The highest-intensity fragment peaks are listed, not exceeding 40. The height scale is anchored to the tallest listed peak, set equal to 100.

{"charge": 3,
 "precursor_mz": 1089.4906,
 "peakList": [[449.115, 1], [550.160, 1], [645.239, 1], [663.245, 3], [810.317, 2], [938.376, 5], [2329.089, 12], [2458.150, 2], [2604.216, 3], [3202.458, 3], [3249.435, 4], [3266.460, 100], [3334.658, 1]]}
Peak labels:
parent: 3266.460
y_21: 2329.089
b_7: 938.376
y_23: 2604.216
b_5: 663.245
b_6: 810.317
b_5-18: 645.239
b_3: 449.115
b_4: 550.160
Proposed sequence: C[Cysteinyl]PETLFQPSFIGM[Oxidation]ESAGIHETTYNSIMK - unlikely, 15%; else C[Cysteinyl]PETLFQPSFIGMESAGIHETTYNSIM[Oxidation]K - unlikely, 15%; else C[Cysteinyl]PETLFQP[Oxidation]SFIGMESAGIHETTYNSIMK - unlikely, 5%
Same sequence; the site is what is uncertain.
Observed mass: 3265.450 Da

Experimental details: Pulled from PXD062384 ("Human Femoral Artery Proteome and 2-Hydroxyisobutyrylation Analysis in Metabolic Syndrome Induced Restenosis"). Sample organism: Homo sapiens. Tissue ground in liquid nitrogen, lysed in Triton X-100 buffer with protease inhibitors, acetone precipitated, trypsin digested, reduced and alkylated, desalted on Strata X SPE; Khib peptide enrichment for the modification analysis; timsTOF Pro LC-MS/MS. Digestion: trypsin. The spectra were recorded on timsTOF Pro. Fragment peaks have been charge-reduced to 1+ wherever their charge could be determined.